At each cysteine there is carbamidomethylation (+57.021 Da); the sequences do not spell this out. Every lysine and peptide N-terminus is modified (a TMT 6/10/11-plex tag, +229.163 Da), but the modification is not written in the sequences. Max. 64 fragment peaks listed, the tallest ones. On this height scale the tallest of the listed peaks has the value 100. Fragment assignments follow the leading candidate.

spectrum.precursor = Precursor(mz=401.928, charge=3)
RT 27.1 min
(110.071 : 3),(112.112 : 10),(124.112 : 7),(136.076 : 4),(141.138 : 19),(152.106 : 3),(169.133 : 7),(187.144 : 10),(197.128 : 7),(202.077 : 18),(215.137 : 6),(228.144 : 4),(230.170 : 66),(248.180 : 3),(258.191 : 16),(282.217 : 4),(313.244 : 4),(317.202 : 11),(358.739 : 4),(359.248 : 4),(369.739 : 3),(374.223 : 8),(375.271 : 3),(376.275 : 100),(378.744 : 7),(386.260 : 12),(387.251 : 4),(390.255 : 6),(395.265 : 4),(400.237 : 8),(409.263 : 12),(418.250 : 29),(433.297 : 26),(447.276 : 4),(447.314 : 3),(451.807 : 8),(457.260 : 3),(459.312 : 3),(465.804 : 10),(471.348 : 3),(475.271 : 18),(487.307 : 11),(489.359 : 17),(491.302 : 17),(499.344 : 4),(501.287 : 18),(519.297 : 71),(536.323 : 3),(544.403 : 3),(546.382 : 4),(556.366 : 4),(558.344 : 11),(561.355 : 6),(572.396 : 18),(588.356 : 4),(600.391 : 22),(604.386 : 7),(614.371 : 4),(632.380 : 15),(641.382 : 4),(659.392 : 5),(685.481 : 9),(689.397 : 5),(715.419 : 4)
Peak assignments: y1 +K (376.275), y2 +L (489.359), y3 +T(-h2o) (572.396), y4 +I (685.481), b1 +S (317.202), b2 +T (418.250), b3 +T (519.297), b4 +I (632.380), b5 +T(-h2o) (715.419), y1-NH3 (359.248), y2-H2O (471.348), b2-H2O (400.237), b3-H2O (501.287), b4-H2O (614.371), a2 (390.255), a3 (491.302), a4 (604.386), internal-IT(-h2o)-CO (169.133), internal-TI-CO (187.144), internal-IT(-h2o) (197.128), internal-TI (215.137), cleaved tag (230.170)
Proposed peptide: STTIT(-h2o)LK (fairly confident, 90%)
PTMs: dehydration on T5
Molecular formula: C49[13C]8H100N10[15N]2O15
Matched intensity: 58%
Bonds covered: 6 of 6
Observed mass: 1202.762 Da

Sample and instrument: The analysed material came from Chryseobacterium sp. P567. Sample conditions: strain: WX1; material: cells; time: 24 h; medium: doxycycline degradation medium. Proteins were digested with trypsin. Tandem mass spectra were obtained on Orbitrap Exploris 480 by means of HCD fragmentation.